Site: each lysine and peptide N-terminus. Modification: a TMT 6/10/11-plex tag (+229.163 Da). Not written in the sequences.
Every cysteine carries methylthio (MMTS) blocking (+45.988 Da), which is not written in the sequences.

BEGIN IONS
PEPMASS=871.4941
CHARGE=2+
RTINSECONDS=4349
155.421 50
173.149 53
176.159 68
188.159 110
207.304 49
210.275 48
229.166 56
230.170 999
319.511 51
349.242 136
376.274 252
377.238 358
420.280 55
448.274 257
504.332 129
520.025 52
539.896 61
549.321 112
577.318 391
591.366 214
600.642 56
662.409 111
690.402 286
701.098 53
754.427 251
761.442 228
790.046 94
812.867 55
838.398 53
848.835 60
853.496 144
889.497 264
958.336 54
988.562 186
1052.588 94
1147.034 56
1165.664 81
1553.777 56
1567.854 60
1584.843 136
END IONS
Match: FAELAQVYSQK (0.90)
Mods: only the fixed ones; Molecular formula: C75[13C]8H130N16[15N]2O22; Monoisotopic mass: 1740.9816 Da; Explained intensity: 77%; Bond coverage: 10 of 10; Protein: Omega-amidase NIT2 (NIT2, G1TXN1); Taxon: Oryctolagus cuniculus; Order not fixed by the main ion series: none
Interpreted peaks: tag ion at 230.170; a1 at 349.242; y1 at 376.274; b1 at 377.238; a2 at 420.280; b2 at 448.274; y2 at 504.332; a3 at 549.321; b3 at 577.318; y3 at 591.366; a4 at 662.409; b4 at 690.402; y4 at 754.427; b5 at 761.442; y5 at 853.496; b6 at 889.497; b7 at 988.562; y7 at 1052.588; y8 at 1165.664

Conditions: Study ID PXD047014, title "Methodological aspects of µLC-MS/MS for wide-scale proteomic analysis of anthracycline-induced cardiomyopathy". Species: Oryctolagus cuniculus. Experimental condition: strain: New Zealand White; material: left ventricular myocardium; tmt channels: daunorubicin-treated and saline control, 3 animals each. Cleavage enzyme: trypsin. Mass spectrometer Q Exactive, fragmentation HCD.